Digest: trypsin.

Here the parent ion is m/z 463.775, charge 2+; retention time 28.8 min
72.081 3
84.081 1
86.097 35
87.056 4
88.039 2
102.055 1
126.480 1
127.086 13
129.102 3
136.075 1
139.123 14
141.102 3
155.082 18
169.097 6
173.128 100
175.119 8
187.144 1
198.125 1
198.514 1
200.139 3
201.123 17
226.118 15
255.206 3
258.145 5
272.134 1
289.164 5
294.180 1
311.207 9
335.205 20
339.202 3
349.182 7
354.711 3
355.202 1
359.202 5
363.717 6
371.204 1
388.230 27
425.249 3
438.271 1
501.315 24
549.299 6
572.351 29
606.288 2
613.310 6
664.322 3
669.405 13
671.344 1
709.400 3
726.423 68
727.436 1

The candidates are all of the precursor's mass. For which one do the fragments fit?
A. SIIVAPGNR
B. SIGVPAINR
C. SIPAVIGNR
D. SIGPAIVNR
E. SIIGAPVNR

Selected: D, SIGPAIVNR. Matching b and y ions: 5 for A, 8 for B, 5 for C, 12 for D and 6 for E.

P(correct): 99%
Labelled peaks: imm V 72.081; imm L/I 86.097; imm N 87.056; internal-GP-CO 127.086; internal-PA-CO 141.102; internal-GP 155.082; internal-PA 169.097; a2+ 173.128; y1+ 175.119; b2+ 201.123; internal-GPA 226.118; b3+ 258.145; y2-NH3+ 272.134; y2+ 289.164; y6++ 335.205; internal-IGPA 339.202; b4+ 355.202; y7++ 363.717; y3-NH3+ 371.204; y3+ 388.230; y4+ 501.315; y5+ 572.351; y6+ 669.405; y7-NH3+ 709.400; y7+ 726.423